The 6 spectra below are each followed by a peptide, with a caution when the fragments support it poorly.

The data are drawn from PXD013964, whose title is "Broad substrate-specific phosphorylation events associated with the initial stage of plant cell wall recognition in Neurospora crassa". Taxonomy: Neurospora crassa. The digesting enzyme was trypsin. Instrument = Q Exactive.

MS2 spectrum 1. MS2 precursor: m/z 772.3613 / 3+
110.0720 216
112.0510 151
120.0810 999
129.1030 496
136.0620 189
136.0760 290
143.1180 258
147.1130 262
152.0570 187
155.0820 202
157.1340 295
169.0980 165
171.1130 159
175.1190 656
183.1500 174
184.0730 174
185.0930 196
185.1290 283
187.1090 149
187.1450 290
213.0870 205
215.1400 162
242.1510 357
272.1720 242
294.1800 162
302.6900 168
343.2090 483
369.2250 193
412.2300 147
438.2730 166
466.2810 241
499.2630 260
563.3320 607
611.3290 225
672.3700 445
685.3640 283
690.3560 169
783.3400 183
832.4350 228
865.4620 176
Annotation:
- 175.1190: y1 +R
- 272.1720: y2 +P
- 369.2250: y3 +P
- 466.2810: y4 +P
- 169.0980: b2 +PA
- 136.0760: Y immonium
Likeliest peptide: PAEM[Oxidation]ERPGGSRDGSYNQPPPR selected as M+1
Probability: 50%
Also possible: S[Phospho]TNHAFPSISTNLSTNPPPPR (prob. 10%); other (prob. 40%)
Different peptides fit this precursor.
Observed mass: 2314.062 Da (M+1 peak)

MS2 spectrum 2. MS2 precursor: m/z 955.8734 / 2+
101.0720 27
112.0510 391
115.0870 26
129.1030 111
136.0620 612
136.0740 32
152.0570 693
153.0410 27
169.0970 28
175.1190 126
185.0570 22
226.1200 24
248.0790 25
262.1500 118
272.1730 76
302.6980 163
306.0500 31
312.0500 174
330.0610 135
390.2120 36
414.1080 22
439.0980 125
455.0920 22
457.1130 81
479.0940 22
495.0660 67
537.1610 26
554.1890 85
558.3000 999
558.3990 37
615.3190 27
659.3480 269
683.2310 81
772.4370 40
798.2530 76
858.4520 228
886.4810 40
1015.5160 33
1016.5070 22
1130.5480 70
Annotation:
- 175.1190: y1 +R
- 262.1500: y2 +S
- 390.2120: y3 +Q
- 558.3000: y5 +PA
- 659.3480: y6 +T
- 772.4370: y7 +L
- 886.4810: y8 +N
- 1015.5160: y9 +E
- 1130.5480: y10 +D
- 554.1890: b6-H3PO4
- 683.2310: b7-H3PO4
- 798.2530: b8-H3PO4
- 101.0720: Q immonium
Likeliest peptide: [Gln->pyro-Glu]-QGSNS[Phospho]DEDENLTPAQSR
Probability: 85%
Also possible: [Gln->pyro-Glu]-QGS[Phospho]NSDEDENLTPAQSR (prob. 15%)
The peaks do not settle the modification site.
Molecular formula: C71H112N23O37P
Calculated mass: 1909.7327 Da
Observed mass: 1909.732 Da
Order not fixed by the main ion series: Q1-E7, P13-A14

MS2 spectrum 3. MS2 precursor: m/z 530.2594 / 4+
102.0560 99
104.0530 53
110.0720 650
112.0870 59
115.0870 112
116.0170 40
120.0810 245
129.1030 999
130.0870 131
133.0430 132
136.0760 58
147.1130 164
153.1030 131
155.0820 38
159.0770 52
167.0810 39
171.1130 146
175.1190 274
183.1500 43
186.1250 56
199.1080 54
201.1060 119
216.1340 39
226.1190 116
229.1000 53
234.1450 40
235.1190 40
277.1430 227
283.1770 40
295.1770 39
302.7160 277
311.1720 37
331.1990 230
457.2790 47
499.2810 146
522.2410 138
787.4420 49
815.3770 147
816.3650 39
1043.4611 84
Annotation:
- 147.1130: y1 +K
- 234.1450: y2 +S
- 331.1990: y3 +P
- 815.3770: y7
- 1043.4611: y9 +PM
- 522.2410: y9++
- 199.1080: b2 +TP
- 129.1030: y1-H2O
- 130.0870: y1-NH3
- 216.1340: y2-H2O
- 226.1190: y4-NH3++
- 816.3650: b8-H2O
- 171.1130: a2
- 283.1770: int PGK
- 102.0560: E immonium
- 104.0530: M immonium
- 110.0720: H immonium
Likeliest peptide: TPGKSS[Phospho]PVKLPMSEMHPSK
Probability: 75%
Also possible: TPGKS[Phospho]SPVKLPMSEMHPSK (prob. 15%)
The peaks do not settle the modification site.
Observed mass: 2117.008 Da

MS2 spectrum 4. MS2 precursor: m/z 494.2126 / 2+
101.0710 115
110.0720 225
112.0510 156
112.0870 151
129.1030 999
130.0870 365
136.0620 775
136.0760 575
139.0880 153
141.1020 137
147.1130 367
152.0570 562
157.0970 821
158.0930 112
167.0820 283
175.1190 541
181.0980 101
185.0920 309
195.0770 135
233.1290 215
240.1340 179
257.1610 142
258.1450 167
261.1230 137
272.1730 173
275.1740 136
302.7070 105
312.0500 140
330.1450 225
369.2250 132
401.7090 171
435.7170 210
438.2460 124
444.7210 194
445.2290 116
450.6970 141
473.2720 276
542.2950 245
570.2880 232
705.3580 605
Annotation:
- 147.1130: y1 +K
- 275.1740: y2 +Q
- 473.2720: y4 +PT
- 450.6970: y7++ +PYS[Phospho]
- 185.0920: b2 +SP
- 129.1030: y1-H2O
- 130.0870: y1-NH3
- 257.1610: y2-H2O
- 258.1450: y2-NH3
- 542.2950: y5-H3PO4
- 705.3580: y6-H3PO4
- 401.7090: y7-H3PO4++
- 167.0820: b2-H2O
- 330.1450: b3-H2O
- 157.0970: a2
- 445.2290: p-H3PO4++
- 233.1290: int PY-CO
- 261.1230: int PY
- 101.0710: Q immonium
- 136.0760: Y immonium
Likeliest peptide: SPYS[Phospho]PTQK
Probability: 99%
Molecular formula: C40H63N10O17P
Calculated mass: 986.4110 Da
Observed mass: 986.411 Da
Order not fixed by the main ion series: Y3-S4, P5-T6

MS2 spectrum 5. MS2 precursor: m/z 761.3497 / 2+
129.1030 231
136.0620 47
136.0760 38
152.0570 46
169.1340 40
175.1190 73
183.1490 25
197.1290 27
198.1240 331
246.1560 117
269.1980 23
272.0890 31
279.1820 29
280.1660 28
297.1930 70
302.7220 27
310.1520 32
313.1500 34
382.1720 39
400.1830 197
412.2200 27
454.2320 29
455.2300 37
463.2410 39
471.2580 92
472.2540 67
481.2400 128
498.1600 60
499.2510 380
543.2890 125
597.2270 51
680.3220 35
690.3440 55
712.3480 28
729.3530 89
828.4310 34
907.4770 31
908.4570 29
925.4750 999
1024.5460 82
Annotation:
- 175.1190: y1 +R
- 246.1560: y2 +A
- 472.2540: y4 +PE
- 543.2890: y5 +A
- 729.3530: y7 +GE
- 925.4750: y9 +PV
- 463.2410: y9++
- 1024.5460: y10 +V
- 498.1600: b4
- 597.2270: b5 +V
- 455.2300: y4-NH3
- 272.0890: b3-H3PO4
- 400.1830: b4-H3PO4
- 499.2510: b5-H3PO4
- 169.1340: int VP-CO
- 197.1290: int VP
- 454.2320: int PVGEA
Likeliest peptide: S[Phospho]DSKVPVGEAPEAR
Probability: 65%
Also possible: SDS[Phospho]KVPVGEAPEAR (prob. 35%)
The peaks do not settle the modification site.
Observed mass: 1520.685 Da

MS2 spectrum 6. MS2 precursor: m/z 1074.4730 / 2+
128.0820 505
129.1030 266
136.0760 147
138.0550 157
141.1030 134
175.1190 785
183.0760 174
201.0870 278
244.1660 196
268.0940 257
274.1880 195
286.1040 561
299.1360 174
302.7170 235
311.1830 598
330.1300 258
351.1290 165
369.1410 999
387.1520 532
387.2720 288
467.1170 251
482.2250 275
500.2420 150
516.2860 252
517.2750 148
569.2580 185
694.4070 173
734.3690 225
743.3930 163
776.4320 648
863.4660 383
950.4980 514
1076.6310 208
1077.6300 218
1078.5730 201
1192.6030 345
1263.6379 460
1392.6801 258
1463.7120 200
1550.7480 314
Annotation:
- 175.1190: y1 +R
- 274.1880: y2 +V
- 387.2720: y3 +L
- 776.4320: y6 +PYE
- 863.4660: y7 +S
- 950.4980: y8 +S
- 1192.6030: y10 +NQ
- 1263.6379: y11 +A
- 1392.6801: y12 +E
- 1463.7120: y13 +A
- 1550.7480: y14 +S
- 286.1040: b3-H3PO4
- 387.1520: b4-H3PO4
- 467.1170: b4-H2O
- 500.2420: b5-H3PO4
- 183.0760: int AE-H2O
- 201.0870: int AE
- 136.0760: Y immonium
Likeliest peptide: SS[Phospho]ETLSAEANQSSPYELVR
Probability: 35%
Also possible: S[Phospho]SETLSAEANQSSPYELVR (prob. 35%); SSET[Phospho]LSAEANQSSPYELVR (prob. 25%)
The peaks do not settle the modification site.
Observed mass: 2146.931 Da